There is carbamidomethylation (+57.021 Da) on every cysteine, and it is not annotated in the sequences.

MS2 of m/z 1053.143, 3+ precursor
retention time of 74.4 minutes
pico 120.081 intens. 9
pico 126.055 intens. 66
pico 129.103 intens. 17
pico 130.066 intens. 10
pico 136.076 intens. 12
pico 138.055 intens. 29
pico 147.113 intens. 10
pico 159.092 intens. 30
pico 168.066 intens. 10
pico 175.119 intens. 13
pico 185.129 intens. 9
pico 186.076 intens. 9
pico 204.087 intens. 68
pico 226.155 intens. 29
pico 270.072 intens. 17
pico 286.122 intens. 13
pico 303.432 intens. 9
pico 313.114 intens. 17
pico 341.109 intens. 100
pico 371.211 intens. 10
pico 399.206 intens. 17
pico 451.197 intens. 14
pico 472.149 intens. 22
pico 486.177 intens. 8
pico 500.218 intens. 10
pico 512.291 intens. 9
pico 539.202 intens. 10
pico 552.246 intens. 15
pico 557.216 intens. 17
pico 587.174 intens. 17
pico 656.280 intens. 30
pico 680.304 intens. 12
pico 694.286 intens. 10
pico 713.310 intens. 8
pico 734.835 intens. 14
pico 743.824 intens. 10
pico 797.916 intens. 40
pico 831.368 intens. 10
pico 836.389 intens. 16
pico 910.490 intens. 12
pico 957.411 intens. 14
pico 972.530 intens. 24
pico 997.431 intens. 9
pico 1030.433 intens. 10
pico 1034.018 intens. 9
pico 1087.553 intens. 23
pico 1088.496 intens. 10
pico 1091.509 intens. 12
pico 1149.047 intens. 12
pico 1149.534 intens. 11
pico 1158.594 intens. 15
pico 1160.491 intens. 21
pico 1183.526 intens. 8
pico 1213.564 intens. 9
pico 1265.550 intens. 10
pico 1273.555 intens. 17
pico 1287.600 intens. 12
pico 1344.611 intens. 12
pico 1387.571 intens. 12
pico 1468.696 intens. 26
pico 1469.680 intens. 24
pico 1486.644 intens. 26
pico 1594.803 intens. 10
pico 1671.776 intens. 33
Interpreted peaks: 147.113 is y1 +K, 451.197 is y4 +GSC, 552.246 is y5 +T, 680.304 is y6 +Q, 997.431 is y7 +N(+203.08), 1160.491 is y8 +Y, 1671.776 is y13, 836.389 is y13²⁺, 486.177 is b4, 557.216 is b5 +A, 656.280 is b6 +V, 713.310 is b7 +G, 1030.433 is b10 +TSE, 1387.571 is b13 +GWN, 694.286 is b13²⁺, 1486.644 is b14 +V, 743.824 is b14²⁺, 129.103 is y1-H2O, 539.202 is b5-H2O, 286.122 is internal PMG, 399.206 is internal PMGL, 512.291 is internal PMGLI, 136.076 is Imm-Y, 159.092 is Imm-W
Potential peptides:
1. SCHTAVGTSEGWNVPMGLIYN(+203.08)QTGSCK (90%)
Molecular formula: C132H205N37O47S3 | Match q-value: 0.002 | Neutral mass: 3156.407 Da

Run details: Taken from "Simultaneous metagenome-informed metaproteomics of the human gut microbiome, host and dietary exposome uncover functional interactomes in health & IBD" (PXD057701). Organisms in this study: Homo sapiens and Mus musculus. Enzymatic digestion was performed using trypsin. Ion dissociation was performed by HCD.